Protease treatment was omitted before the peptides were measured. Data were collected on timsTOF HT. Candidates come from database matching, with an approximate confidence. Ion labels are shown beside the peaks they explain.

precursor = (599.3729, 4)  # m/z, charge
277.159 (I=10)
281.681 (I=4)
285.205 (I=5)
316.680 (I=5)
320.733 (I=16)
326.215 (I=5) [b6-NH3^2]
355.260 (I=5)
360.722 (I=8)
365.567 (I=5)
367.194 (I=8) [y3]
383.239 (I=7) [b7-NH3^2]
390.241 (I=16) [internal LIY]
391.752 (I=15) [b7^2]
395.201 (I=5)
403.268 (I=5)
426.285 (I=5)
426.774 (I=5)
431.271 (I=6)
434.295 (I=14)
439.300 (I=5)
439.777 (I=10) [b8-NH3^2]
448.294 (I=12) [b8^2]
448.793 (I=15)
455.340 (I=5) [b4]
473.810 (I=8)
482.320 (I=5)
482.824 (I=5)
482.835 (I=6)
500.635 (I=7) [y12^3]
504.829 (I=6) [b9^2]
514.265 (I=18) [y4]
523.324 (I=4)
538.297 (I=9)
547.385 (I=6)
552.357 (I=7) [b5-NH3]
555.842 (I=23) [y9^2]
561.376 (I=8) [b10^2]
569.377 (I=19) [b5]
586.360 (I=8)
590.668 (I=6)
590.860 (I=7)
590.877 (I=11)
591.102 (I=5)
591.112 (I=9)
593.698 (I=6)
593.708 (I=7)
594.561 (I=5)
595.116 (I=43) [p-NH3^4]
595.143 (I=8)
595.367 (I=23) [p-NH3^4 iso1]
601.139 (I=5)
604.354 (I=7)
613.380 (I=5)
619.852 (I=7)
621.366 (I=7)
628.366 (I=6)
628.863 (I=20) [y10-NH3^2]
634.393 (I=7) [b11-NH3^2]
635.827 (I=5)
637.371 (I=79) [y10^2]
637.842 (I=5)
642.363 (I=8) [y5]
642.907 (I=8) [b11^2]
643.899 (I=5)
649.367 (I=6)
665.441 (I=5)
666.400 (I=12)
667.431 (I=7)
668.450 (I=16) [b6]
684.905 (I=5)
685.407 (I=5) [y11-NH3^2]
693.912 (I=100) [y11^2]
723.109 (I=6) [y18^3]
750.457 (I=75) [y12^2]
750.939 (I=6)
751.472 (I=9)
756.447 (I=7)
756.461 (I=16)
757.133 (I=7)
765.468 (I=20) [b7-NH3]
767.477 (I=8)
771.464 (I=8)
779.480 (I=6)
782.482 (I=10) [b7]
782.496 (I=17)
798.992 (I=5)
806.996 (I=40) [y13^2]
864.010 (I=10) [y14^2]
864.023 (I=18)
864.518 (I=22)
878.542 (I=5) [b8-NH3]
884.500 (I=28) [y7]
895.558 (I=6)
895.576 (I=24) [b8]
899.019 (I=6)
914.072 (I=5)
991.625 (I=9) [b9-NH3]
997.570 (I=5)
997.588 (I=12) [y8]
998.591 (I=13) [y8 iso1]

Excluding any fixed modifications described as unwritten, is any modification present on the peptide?
No.

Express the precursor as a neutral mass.
Neutral mass = 4 × (m/z − 1.00728) = 2393.462 Da.

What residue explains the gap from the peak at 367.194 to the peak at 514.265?
Observed difference: 147.071. Matching residue: phenylalanine (F). Residue mass: 147.068.

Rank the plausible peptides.
KVKVNVNLLIYLLNKKFYGK
Probability: 99%
Other candidates: -

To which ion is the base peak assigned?
You are looking at y11^2 at m/z 693.912, which corresponds to the last 11 residues (IYLLNKKFYGK), charge 2+.